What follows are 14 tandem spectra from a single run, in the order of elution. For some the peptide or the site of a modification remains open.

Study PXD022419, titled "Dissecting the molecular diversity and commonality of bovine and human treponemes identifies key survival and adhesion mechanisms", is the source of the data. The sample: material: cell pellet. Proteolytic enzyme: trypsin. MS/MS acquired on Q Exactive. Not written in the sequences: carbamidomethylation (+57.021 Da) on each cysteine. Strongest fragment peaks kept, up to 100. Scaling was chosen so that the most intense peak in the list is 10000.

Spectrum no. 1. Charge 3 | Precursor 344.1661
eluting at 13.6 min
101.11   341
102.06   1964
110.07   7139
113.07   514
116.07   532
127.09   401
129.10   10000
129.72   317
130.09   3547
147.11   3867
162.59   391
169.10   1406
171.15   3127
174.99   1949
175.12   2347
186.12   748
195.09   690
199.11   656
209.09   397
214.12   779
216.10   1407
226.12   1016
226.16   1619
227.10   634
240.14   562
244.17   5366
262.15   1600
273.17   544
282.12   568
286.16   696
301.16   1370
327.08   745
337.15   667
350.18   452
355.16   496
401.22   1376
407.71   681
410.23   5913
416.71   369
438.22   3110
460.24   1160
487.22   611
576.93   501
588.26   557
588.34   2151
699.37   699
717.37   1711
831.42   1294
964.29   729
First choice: no confident match

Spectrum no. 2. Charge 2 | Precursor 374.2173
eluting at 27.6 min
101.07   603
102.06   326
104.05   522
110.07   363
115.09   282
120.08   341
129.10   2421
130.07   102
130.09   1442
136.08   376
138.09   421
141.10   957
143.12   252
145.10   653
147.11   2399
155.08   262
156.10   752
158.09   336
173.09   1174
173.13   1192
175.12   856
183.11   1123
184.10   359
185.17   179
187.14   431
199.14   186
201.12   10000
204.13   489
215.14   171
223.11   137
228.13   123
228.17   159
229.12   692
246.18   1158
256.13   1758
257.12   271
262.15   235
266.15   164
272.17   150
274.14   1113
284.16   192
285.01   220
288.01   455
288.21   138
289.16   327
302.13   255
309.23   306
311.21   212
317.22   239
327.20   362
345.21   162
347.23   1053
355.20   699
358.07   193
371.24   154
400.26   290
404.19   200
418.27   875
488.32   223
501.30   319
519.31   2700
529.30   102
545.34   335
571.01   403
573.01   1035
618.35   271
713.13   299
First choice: DLTATVK
Certainty: strong
PTMs: none | Molecular formula: C32H58N8O12 | Precursor mass error: +3.5 ppm | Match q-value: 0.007
Annotation: y1-H2O = 129.10, y1-NH3 = 130.09, int TA-CO = 145.10, y1 = 147.11, int TA-H2O = 155.08, int TA = 173.09, int LT-CO = 187.14, a2 = 201.12, int LT = 215.14, y2-H2O = 228.17, b2 = 229.12, y2 = 246.18, int TAT-H2O = 256.13, int TAT = 274.14, y3 = 347.23, y4-H2O = 400.26, y4 = 418.27, y5-H2O = 501.30, y5 = 519.31

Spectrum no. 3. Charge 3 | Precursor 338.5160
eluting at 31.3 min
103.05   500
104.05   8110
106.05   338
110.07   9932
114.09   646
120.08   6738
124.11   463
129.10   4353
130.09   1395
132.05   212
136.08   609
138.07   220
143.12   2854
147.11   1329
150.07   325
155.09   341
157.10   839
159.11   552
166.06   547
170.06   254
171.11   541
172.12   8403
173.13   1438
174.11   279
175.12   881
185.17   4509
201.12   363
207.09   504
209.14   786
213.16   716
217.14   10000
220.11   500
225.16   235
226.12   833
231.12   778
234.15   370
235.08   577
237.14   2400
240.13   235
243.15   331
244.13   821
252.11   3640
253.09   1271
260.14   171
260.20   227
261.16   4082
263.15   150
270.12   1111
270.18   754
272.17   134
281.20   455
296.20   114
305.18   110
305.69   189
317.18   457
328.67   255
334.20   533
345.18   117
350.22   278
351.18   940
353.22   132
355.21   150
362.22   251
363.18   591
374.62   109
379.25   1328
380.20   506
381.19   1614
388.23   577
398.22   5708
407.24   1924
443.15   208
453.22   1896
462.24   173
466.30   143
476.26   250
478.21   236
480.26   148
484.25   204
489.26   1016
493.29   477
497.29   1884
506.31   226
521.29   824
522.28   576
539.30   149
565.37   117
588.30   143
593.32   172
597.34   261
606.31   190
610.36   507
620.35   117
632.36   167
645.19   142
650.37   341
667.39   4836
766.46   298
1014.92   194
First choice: not identified
Part of the spectrum fits: MIVGLVHNK (3+, m/z 337.53): y1 = 147.11, y2 = 261.16, y3 = 398.22, y4 = 497.29, y5 = 610.36, y6 = 667.39, y7 = 766.46

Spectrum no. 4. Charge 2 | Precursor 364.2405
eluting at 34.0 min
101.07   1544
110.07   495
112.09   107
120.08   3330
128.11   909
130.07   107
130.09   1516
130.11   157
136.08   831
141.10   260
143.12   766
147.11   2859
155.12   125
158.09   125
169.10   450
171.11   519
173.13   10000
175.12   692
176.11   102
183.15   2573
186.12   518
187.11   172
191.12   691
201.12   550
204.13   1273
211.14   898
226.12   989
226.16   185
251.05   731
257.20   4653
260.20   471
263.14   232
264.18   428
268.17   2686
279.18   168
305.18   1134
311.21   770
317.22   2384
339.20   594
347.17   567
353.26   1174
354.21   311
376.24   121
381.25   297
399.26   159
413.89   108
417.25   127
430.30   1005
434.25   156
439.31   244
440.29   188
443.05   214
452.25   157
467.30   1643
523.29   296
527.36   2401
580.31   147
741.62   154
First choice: TVPIGLK
Certainty: moderate
Annotation: y1-NH3 = 130.09, y1 = 147.11, a2 = 173.13, b2 = 201.12, y2 = 260.20, y5²⁺ = 264.18, int PIG = 268.17, y3 = 317.22, int PIGL = 381.25, y4 = 430.30, y5 = 527.36
Probable second peptide in the scan: KPAGLVAFTGK (3+, m/z 363.56): y2 = 204.13, b2 = 226.16, y3 = 305.18, b4 = 354.21, y4 = 452.25, b5 = 467.30, y5 = 523.29

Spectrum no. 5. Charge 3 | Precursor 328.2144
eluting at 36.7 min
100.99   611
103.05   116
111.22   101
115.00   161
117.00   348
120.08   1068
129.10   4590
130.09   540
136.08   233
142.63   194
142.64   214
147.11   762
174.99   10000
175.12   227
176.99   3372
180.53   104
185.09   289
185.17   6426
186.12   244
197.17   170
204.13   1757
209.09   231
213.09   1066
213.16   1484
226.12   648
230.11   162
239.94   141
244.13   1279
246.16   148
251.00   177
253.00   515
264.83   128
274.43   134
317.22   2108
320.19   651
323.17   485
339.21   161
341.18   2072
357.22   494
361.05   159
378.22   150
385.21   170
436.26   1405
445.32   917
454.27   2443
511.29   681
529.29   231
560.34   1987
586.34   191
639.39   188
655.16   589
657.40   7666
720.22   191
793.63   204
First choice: LVIPDKIGK
Certainty: very strong
PTMs: none | Molecular formula: C46H83N11O12 | Precursor mass error: -0.9 ppm | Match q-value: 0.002
Annotation: y1-H2O = 129.10, y1-NH3 = 130.09, y1 = 147.11, int PD-CO = 185.09, a2 = 185.17, y2-H2O = 186.12, y2 = 204.13, int PD = 213.09, b2 = 213.16, int DK = 244.13, y3 = 317.22, y6-H2O²⁺ = 320.19, int PDK = 341.18, int DKI = 357.22, y4 = 445.32, int IPDK = 454.27, int PDKIG = 511.29, y5 = 560.34, y6-H2O = 639.39, y6 = 657.40

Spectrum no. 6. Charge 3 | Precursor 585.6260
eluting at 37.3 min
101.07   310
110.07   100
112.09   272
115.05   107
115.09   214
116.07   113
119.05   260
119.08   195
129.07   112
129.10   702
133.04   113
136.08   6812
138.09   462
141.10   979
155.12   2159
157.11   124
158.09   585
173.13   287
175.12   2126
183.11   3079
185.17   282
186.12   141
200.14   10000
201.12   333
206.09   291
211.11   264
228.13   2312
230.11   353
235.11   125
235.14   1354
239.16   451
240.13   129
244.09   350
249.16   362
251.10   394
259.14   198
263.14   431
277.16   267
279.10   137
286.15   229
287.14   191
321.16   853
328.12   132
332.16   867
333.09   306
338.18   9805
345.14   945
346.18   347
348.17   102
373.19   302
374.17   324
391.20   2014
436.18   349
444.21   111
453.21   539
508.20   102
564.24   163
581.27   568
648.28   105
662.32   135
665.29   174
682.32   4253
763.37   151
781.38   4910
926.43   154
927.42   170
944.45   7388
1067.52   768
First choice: not identified
Part of the spectrum fits: NLYVTQDYR (2+, m/z 586.29): y1 = 175.12, b2 = 228.13, y2 = 338.18, b3 = 391.20, y4 = 581.27, y5 = 682.32, y6 = 781.38, y7 = 944.45

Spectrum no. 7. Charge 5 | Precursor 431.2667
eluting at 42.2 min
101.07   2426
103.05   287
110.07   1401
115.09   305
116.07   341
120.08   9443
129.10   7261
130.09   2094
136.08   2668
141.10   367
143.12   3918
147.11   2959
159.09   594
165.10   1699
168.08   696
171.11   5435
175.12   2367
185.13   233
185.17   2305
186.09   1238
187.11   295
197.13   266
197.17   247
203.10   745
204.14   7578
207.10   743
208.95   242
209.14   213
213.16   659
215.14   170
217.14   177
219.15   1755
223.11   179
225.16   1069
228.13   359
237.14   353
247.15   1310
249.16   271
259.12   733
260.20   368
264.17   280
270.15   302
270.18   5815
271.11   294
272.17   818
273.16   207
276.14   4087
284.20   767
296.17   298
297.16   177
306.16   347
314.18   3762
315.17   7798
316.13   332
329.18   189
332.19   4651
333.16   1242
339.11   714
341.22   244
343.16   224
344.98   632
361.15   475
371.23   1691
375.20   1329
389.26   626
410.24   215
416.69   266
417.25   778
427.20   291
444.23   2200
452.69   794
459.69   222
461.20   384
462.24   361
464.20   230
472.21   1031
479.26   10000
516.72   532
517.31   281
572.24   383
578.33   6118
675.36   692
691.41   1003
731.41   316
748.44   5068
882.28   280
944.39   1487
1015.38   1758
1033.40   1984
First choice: unidentified
Part of the spectrum fits: IGIVFQGK (2+, m/z 431.27): y1 = 147.11, b2 = 171.11, y2 = 204.14, b3 = 284.20, y3 = 332.19, y4 = 479.26, y5 = 578.33, y6 = 691.41, y7 = 748.44

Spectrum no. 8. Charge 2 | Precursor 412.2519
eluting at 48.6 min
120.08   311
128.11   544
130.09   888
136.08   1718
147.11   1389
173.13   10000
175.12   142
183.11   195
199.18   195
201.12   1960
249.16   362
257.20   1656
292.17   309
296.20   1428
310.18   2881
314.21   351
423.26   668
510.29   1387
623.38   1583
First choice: SLLSLYK
Certainty: strong
PTMs: none | Molecular formula: C39H66N8O11 | Precursor mass error: +5.0 ppm | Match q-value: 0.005
Annotation: y1-NH3 = 130.09, Imm-Y = 136.08, y1 = 147.11, a2 = 173.13, b2-H2O = 183.11, b2 = 201.12, y2-H2O = 292.17, b3-H2O = 296.20, y2 = 310.18, b3 = 314.21, y3 = 423.26, y4 = 510.29, y5 = 623.38

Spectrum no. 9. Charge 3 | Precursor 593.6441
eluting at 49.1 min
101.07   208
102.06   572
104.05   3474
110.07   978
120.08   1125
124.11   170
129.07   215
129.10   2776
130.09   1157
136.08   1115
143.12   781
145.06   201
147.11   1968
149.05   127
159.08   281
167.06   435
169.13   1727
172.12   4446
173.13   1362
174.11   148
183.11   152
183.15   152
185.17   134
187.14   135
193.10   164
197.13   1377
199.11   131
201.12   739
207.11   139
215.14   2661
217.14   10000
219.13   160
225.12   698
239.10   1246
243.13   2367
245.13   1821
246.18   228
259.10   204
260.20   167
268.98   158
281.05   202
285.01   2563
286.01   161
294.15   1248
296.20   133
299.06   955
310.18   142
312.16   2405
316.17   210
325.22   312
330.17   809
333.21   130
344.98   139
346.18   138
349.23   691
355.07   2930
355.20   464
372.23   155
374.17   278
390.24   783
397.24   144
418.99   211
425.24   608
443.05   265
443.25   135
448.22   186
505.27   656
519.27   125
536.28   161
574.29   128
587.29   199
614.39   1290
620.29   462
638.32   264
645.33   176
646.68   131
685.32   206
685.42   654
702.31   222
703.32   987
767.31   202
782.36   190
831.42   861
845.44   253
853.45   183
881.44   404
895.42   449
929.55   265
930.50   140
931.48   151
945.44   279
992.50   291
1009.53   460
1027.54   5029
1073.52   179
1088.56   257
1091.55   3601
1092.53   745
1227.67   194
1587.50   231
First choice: no confident match
Part of the spectrum fits: MIEISIPVKM[Oxidation]DDGSVK (3+, m/z 593.31): y1 = 147.11, b2 = 245.13, y2 = 246.18, y3 = 333.21, b3 = 374.17, y4 = 390.24, y5 = 505.27, b5 = 574.29, y6 = 620.29, y8 = 895.42, y10 = 1091.55

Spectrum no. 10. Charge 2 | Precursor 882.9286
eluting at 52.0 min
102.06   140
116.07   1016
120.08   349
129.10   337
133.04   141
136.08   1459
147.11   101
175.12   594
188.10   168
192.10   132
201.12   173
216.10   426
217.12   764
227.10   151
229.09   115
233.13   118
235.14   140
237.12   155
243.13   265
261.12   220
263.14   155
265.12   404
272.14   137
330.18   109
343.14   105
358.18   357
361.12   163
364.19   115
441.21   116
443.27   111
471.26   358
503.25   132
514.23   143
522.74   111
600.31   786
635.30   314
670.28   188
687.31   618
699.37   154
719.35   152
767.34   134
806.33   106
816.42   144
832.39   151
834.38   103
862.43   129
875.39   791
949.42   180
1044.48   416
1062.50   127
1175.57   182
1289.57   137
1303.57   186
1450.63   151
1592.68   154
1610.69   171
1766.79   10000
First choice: NTDKNNPPYIEVYTP
Certainty: strong
PTMs: none | Molecular formula: C79H117N19O27 | Precursor mass error: +3.4 ppm | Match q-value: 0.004
Annotation: Imm-E = 102.06, y1 = 116.07, Imm-Y = 136.08, a2 = 188.10, b2 = 216.10, y2 = 217.12, int PPY = 358.18, int VYT = 364.19, b8²⁺ = 441.21, int PPYI = 471.26, int PYIE = 503.25, b9-NH3²⁺ = 514.23, b9²⁺ = 522.74, int PPYIE = 600.31, b11-NH3²⁺ = 635.30, b6-NH3 = 670.28, b6 = 687.31, int PPYIEV = 699.37, b7-NH3 = 767.34, b9 = 1044.48, y10-NH3 = 1175.57

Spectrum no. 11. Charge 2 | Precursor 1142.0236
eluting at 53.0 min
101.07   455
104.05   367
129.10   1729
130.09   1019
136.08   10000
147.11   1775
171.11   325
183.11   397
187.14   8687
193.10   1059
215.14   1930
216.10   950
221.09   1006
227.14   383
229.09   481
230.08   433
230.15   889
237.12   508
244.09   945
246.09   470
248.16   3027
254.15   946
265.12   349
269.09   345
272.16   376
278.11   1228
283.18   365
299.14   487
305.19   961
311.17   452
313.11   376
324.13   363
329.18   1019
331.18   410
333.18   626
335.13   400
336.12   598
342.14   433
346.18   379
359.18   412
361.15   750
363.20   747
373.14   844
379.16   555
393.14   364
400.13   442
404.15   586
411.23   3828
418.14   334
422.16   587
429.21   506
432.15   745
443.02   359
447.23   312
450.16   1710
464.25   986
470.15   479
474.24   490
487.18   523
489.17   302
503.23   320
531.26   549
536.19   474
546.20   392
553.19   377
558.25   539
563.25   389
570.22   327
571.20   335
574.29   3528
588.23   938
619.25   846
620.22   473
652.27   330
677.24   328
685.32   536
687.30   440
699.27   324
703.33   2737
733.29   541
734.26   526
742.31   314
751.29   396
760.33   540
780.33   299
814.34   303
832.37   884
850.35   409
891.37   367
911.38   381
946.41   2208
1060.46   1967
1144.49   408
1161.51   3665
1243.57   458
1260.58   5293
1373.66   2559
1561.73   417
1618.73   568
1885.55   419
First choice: none found
Part of the spectrum fits: TLGGYGDGGMIVTNNEEYYTK (2+, m/z 1141.52): y1 = 147.11, b2 = 215.14, y2 = 248.16, b3 = 272.16, b4 = 329.18, y3 = 411.23, y4 = 574.29, y5 = 703.33, y6 = 832.37, y7 = 946.41, y8 = 1060.46, y9 = 1161.51, y10 = 1260.58, y11 = 1373.66, y13 = 1561.73

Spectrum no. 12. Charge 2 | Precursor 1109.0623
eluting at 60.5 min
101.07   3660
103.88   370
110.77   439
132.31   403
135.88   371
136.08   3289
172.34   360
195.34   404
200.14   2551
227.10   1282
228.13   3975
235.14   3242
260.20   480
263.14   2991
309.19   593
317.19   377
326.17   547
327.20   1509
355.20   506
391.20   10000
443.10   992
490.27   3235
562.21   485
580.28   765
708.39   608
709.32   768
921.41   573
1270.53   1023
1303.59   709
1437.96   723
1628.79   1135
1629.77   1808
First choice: no reliable match

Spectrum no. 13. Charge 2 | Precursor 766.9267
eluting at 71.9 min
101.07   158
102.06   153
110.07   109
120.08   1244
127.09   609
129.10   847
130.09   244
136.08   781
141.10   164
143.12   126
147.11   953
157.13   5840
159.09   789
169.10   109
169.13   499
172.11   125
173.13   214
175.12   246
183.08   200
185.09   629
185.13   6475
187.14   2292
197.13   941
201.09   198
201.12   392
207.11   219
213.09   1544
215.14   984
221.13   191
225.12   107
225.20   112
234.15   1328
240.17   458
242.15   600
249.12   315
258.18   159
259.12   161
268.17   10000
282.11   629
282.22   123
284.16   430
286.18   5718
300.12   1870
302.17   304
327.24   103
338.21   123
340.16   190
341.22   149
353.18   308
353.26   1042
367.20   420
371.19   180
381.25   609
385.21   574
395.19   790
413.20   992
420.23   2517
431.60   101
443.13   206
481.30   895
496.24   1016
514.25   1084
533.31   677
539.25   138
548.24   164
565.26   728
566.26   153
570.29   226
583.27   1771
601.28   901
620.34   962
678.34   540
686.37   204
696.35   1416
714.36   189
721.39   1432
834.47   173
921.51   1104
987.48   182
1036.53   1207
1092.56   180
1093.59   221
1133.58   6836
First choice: no reliable match
Part of the spectrum fits: ALTLPDSLTSIWSK (2+, m/z 766.42): y1 = 147.11, b2 = 185.13, y2 = 234.15, b3 = 286.18, y3 = 420.23, y4 = 533.31, y5 = 620.34, y6 = 721.39, y7 = 834.47, y8 = 921.51, y9 = 1036.53, y10 = 1133.58

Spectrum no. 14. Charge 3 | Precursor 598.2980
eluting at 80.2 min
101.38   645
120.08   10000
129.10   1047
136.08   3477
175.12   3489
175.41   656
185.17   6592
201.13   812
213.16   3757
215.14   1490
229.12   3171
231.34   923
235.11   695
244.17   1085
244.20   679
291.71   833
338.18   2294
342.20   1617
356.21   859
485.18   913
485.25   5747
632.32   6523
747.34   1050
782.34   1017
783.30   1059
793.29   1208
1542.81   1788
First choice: no peptide assigned